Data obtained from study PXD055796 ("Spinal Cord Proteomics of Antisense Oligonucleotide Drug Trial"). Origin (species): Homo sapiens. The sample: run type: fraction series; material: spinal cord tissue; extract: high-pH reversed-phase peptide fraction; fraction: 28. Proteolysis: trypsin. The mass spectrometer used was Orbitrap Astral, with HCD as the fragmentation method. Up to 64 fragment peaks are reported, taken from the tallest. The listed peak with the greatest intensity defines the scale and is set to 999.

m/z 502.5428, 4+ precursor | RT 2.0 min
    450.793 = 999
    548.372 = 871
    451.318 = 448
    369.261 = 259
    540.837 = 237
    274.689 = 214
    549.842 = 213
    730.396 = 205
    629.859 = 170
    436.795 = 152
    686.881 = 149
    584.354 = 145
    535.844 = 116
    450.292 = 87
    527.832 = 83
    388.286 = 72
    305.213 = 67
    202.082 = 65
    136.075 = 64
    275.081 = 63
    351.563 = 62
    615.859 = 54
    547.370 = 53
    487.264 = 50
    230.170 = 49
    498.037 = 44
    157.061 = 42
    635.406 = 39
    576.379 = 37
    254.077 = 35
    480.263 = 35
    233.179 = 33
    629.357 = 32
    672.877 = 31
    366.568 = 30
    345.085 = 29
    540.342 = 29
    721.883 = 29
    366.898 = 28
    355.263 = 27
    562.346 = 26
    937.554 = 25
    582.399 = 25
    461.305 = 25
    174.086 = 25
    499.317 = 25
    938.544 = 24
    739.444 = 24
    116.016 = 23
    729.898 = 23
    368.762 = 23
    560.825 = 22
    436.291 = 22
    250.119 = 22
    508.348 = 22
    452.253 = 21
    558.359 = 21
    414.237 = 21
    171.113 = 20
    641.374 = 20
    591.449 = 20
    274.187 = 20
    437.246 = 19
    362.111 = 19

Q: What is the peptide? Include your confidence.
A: (tmtpro)-K(tmtpro)YPTC(cam)NSPK(tmtpro) - 0.99

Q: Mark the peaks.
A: 450.793 -> b2 2+, 548.372 -> y2, 451.318 -> y1, 369.261 -> b1 2+, 540.837 -> b4-H2O 2+, 274.689 -> y2 2+, 549.842 -> b4 2+, 730.396 -> b7 2+, 629.859 -> b5 2+, 686.881 -> b6 2+, 305.213 -> intact tag, 202.082 -> int(NS), 136.075 -> immonium Y, 275.081 -> int(C(cam)N), 498.037 -> p-H2O 4+, 635.406 -> y3, 721.883 -> b7-NH3 2+, 174.086 -> int(NS-CO), 499.317 -> b3 2+, 362.111 -> int(C(cam)NS)

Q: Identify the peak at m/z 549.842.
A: It is b4 2+ at m/z 549.842: the first 4 residues (KYPT), charge 2+.